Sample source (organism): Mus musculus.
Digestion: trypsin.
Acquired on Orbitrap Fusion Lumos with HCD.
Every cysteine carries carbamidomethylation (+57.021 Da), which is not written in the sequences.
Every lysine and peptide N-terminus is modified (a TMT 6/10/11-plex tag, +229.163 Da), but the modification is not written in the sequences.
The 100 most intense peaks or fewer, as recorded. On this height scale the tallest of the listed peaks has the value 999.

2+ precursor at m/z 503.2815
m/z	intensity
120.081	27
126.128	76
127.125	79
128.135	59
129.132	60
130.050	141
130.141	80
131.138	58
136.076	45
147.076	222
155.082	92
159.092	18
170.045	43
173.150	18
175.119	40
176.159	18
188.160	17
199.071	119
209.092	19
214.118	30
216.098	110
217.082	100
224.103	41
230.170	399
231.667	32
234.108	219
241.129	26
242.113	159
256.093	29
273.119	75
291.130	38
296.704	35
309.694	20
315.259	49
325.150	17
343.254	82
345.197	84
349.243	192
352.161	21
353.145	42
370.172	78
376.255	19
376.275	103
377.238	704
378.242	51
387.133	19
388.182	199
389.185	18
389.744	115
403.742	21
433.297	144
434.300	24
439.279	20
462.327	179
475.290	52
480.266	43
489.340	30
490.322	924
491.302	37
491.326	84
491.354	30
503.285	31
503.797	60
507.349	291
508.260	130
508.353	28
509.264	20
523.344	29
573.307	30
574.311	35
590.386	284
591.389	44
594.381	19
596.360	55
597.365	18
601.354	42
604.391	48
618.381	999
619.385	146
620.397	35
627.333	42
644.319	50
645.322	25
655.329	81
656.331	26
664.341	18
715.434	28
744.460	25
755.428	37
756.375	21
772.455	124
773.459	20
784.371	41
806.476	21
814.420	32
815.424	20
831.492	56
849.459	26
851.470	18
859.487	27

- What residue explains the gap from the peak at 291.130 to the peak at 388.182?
  The spacing comes out at 97.052. That corresponds to proline (P), residue mass 97.053.

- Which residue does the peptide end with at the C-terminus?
  Glutamine (Q)

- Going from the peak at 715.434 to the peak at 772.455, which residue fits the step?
  Gap of 57.021 observed, consistent with residue mass 57.021 for glycine (G).

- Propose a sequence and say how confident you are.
  FLQPGSQ [near certain]

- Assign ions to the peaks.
  147.076 = y1, 234.108 = y2, 291.130 = y3, 388.182 = y4, 377.238 = b1, 490.322 = b2, 618.381 = b3, 715.434 = b4, 772.455 = b5, 859.487 = b6, 216.098 = y2-H2O, 217.082 = y2-NH3, 273.119 = y3-H2O, 370.172 = y4-H2O, 601.354 = b3-NH3, 755.428 = b5-NH3, 349.243 = a1, 462.327 = a2, 590.386 = a3, 744.460 = a5, 831.492 = a6, 503.285 = precursor++, 155.082 = internal PG, 224.103 = internal PGS-H2O, 242.113 = internal PGS, 120.081 = immonium F, 230.170 = intact tag, 126.128 = reporter ion, 127.125 = reporter ion, 128.135 = reporter ion, 129.132 = reporter ion, 130.141 = reporter ion, 131.138 = reporter ion, 378.242 = b1 13C, 389.185 = y4 13C, 491.326 = b2 13C, 591.389 = a3 13C, 619.385 = b3 13C, 773.459 = b5 13C

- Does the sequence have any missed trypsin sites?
  It has none.

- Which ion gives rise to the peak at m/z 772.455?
  The peak at m/z 772.455 comes from b5, that is, the first 5 residues (FLQPG), charge 1+.